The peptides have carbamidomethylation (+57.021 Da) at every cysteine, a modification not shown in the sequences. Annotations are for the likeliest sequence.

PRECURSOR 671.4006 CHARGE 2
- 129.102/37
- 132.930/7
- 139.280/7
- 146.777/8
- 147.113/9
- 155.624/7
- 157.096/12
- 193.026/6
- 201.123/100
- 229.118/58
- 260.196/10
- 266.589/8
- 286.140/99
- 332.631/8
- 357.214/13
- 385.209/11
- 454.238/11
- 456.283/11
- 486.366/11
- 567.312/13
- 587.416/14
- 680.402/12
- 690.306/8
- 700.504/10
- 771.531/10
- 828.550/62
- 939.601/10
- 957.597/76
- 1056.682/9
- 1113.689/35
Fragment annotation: {"y1": 147.11, "y2": 260.20, "y4": 486.37, "y5": 587.42, "y6": 700.50, "y7": 771.53, "y8": 828.55, "y9": 957.60, "y10": 1056.68, "y11": 1113.69, "b2": 229.12, "b3": 286.14, "b4": 385.21, "y1-H2O": 129.10, "y9-H2O": 939.60, "a2": 201.12, "a4": 357.21, "internal GV": 157.10}
First choice: DLGVEGALTLLLK
Chance of being right: 0.99
Mods: none; Chemical formula: C61H108N14O19; Calculated monoisotopic mass: 1340.7915 Da; Error: -3.6 ppm; Bond coverage: 10 of 12; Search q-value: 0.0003; Observed mass: 1340.787 Da; Residues whose order the peaks leave open: D1-L2

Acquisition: Proteins were subjected to digestion with trypsin. Instrument used: Q Exactive HF. Fragmentation used: HCD.